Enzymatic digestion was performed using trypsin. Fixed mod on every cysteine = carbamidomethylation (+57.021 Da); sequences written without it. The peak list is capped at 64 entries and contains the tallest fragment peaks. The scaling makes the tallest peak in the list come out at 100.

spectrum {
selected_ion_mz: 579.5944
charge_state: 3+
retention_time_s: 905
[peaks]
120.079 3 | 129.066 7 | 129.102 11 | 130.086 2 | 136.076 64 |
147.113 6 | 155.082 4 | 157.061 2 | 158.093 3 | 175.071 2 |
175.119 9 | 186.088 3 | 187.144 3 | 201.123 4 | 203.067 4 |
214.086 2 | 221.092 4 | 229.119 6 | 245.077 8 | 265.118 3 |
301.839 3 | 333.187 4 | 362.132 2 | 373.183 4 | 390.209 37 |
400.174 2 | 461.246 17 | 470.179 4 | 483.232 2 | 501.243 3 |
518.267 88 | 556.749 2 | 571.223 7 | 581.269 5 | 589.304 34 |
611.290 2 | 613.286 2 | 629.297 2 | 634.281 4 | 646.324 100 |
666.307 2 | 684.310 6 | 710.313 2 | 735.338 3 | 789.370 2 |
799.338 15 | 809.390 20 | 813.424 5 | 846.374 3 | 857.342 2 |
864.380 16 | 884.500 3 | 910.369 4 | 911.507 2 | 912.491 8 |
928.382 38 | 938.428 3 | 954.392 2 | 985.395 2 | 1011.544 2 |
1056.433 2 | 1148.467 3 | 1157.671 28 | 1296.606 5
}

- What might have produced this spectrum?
  AM[Oxidation]HNTLDEYGAGAGGTR [0.99]

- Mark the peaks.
  y8 at 646.324 | y6 at 518.267 | imm(Y) at 136.076 | b8 at 928.382 | y4 at 390.209 | y7 at 589.304 | y9 at 809.390 | y5 at 461.246 | b8-64 at 864.380 | b7 at 799.338 | y1 at 175.119 | int DE at 245.077 | b5 at 571.223 | int GA at 129.066 | b6 at 684.310 | int LD at 229.119 | int YG at 221.092 | int LD-28 at 201.123 | y4-17 at 373.183 | y3 at 333.187 | b2-64 at 155.082 | b8-18 at 910.369 | b4 at 470.179 | y1-17 at 158.093 | int GAG at 186.088 | y10 at 938.428 | b7-64 at 735.338 | b10 at 1148.467 | y6-17 at 501.243 | b6-18 at 666.307 | b7^2 at 400.174 | y8-17 at 629.297

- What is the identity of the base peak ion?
  Peak at m/z 646.324, assigned y8: the last 8 residues (GAGAGGTR), charge 1+.